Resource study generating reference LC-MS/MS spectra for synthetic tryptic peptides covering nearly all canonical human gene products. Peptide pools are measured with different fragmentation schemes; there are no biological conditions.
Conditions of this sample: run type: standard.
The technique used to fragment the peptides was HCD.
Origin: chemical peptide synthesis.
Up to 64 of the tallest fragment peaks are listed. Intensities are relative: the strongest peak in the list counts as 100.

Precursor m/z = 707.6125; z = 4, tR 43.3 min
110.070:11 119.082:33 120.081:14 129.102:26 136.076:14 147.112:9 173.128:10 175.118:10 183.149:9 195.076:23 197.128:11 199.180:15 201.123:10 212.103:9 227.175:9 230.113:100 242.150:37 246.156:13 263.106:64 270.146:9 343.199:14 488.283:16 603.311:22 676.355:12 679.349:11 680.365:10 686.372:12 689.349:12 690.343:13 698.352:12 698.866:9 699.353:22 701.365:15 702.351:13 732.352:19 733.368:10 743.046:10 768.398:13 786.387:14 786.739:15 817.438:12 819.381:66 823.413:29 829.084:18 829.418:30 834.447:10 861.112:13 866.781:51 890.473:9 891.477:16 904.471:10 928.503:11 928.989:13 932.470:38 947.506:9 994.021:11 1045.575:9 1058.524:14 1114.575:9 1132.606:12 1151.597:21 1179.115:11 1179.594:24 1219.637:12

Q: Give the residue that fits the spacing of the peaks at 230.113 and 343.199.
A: Measured gap 113.086 versus residue mass 113.084: a match to leucine or isoleucine (L/I).

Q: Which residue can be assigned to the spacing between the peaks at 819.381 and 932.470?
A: The separation is 113.089, consistent with leucine or isoleucine (L/I) at residue mass 113.084.

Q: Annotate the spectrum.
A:
175.118 y1
246.156 y2
488.283 y4
603.311 y5
732.352 y6
819.381 y7
932.470 y8
1219.637 y11
1058.524 y19++
786.387 y21+++
829.084 y22+++
866.781 y23+++
230.113 b2
343.199 b3
1114.575 y10-H2O
212.103 b2-H2O
173.128 int. SL-CO
199.180 int. LL-CO
201.123 int. SL
227.175 int. LL
242.150 int. QL
110.070 immonium H
829.418 y22+++ isotope

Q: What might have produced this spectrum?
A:
- TQLQLQEMAQKATHSSLLSEDLEAR - confident

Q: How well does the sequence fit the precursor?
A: The deviation from the calculated m/z of 707.6118 is +1.0 ppm.